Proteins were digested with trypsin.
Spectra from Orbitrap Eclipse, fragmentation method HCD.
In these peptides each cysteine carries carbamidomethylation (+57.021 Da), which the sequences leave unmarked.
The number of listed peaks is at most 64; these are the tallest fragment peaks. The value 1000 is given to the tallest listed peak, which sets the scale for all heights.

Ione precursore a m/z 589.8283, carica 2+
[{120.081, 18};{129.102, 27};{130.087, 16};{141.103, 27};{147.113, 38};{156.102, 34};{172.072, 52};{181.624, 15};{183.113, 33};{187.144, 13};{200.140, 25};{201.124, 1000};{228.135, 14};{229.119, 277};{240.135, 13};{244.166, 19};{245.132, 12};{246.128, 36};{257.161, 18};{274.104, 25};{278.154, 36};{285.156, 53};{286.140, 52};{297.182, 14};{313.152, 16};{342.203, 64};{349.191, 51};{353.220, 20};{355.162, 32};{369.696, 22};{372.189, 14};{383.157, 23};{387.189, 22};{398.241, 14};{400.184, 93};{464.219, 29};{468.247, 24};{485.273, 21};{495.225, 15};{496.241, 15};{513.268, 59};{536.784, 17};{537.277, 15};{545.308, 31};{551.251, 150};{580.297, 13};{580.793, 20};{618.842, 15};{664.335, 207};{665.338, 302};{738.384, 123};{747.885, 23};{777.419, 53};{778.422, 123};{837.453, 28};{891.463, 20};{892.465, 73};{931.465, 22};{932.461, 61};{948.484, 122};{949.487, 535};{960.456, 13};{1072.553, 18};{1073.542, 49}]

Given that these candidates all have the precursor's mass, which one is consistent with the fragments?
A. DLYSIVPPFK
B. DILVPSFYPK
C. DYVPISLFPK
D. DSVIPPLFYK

(B)
b and y ion matches: 2 for A, 7 for B, 2 for C and 1 for D.

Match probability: 0.98
Marked peaks: 120.081 = imm F | 129.102 = y1-H2O | 130.087 = y1-NH3 | 147.113 = y1 | 201.124 = a2 | 229.119 = b2 | 244.166 = y2 | 342.203 = b3 | 369.696 = y6++ | 495.225 = int. PSFY | 537.277 = y4-NH3 | 738.384 = y6 | 837.453 = y7
Probable co-eluting peptide: DIGNIISDAMK, charge 2, m/z 588.80; its peaks: 278.154 = y2 | 286.140 = b3 | 349.191 = y3 | 400.184 = b4 | 464.219 = y4 | 513.268 = b5 | 551.251 = y5 | 664.335 = y6 | 777.419 = y7 | 891.463 = y8 | 948.484 = y9